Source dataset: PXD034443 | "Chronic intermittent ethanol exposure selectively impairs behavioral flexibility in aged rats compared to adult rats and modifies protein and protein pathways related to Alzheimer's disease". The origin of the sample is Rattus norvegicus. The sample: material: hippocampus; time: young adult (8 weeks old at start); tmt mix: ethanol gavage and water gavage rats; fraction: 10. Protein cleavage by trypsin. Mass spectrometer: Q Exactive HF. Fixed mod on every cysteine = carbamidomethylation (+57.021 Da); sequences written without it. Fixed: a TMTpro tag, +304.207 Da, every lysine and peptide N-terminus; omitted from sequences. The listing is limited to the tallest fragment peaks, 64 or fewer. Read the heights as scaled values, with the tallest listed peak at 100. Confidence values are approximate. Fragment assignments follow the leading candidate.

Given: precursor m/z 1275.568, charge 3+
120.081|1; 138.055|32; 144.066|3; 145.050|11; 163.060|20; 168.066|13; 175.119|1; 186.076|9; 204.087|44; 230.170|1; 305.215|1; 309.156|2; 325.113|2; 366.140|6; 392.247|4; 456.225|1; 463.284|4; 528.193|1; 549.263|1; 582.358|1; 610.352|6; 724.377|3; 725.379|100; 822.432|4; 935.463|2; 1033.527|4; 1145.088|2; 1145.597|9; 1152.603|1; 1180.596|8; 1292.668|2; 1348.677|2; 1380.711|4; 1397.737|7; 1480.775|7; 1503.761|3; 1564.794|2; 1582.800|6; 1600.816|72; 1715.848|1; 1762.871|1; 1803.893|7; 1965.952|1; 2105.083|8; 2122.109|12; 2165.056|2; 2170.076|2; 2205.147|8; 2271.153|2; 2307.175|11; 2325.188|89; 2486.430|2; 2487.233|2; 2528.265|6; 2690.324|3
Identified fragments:
120.081 Imm-F
138.055 HexNAc fragment oxonium
144.066 HexNAc fragment oxonium
168.066 HexNAc-2H2O oxonium
175.119 y1
186.076 HexNAc-H2O oxonium
204.087 HexNAc oxonium
305.215 tag ion
309.156 int(PPN)
366.140 HexHexNAc oxonium
392.247 b1
456.225 int(PPNF)
463.284 b2
528.193 Hex2HexNAc oxonium
582.358 a3
610.352 b3
725.379 b4
822.432 b5
1033.527 b7
1152.603 a8
1180.596 b8
1380.711 y12-NH3
1397.737 y12
2122.109 Y0
2325.188 Y1
2528.265 Y2
2690.324 Y3
Peptide: SAFDPPNFPICLLGN(HexNAc2Hex8)R
P(correct): 90%
Modified residues: an N-glycan of composition HexNAc2Hex8 on N15 | Bonds covered: 8 of 15 | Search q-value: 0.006 | Protein match: Solute carrier family 12 member 5 (Slc12a5, Q63633) | Position in protein: 300-315 | Taxon: Rattus norvegicus | Residues whose order the peaks leave open: P6-N7, P9-N15